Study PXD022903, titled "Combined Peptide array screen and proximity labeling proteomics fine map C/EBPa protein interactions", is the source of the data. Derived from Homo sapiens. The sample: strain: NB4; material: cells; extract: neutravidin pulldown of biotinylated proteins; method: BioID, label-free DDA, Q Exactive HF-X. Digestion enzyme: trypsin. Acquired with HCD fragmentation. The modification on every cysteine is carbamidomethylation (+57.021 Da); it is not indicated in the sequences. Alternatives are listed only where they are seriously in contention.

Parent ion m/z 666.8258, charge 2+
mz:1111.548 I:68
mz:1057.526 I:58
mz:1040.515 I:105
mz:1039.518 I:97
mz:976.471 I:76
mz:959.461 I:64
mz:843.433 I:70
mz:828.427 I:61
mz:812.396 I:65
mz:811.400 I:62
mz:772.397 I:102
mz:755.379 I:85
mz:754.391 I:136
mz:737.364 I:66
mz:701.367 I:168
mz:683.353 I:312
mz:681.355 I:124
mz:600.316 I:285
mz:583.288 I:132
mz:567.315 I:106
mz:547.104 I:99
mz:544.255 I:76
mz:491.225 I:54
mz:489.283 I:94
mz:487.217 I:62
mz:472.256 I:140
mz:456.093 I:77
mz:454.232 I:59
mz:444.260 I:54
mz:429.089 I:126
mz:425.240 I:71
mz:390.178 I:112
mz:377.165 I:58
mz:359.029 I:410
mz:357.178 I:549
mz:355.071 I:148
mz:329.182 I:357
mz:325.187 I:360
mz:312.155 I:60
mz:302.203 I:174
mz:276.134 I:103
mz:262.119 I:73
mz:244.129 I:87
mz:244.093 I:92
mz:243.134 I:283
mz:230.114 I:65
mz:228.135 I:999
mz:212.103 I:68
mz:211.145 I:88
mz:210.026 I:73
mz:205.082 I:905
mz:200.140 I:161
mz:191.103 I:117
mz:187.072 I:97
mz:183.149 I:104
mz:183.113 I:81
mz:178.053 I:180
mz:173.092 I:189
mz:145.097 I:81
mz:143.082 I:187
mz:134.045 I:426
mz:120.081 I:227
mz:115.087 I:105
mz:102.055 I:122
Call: GGLEPINFQTAAD
ID confidence: 99%
Mods: none; Precursor mass error: +1.0 ppm; Intensity explained: 72%; Cleavages seen: 10 of 12; Species: Gallus gallus; Measured neutral mass: 1331.637 Da; Cleavage: one end was not made by the enzyme
Peaks accounted for:
102.055	Imm-E
115.087	int AA-CO
120.081	Imm-F
134.045	y1
143.082	int AA
145.097	int TA-CO
173.092	int TA
183.149	int PI-CO
187.072	y2-H2O
200.140	a3
205.082	y2
211.145	int PI
212.103	int QT-H2O
228.135	b3
230.114	int QT
243.134	int LE
244.129	int TAA
262.119	int NF
276.134	int FQ
325.187	int PIN
329.182	a4
357.178	b4
377.165	y4
390.178	int NFQ
454.232	b5
472.256	int PINF
487.217	y5-H2O
491.225	int NFQT
567.315	b6
600.316	int PINFQ
681.355	b7
701.367	int PINFQT
811.400	b8-NH3
812.396	b8-NH3 13C
828.427	b8
976.471	y9
1039.518	b10-H2O
1040.515	b10-NH3
1057.526	b10
1111.548	b11-NH3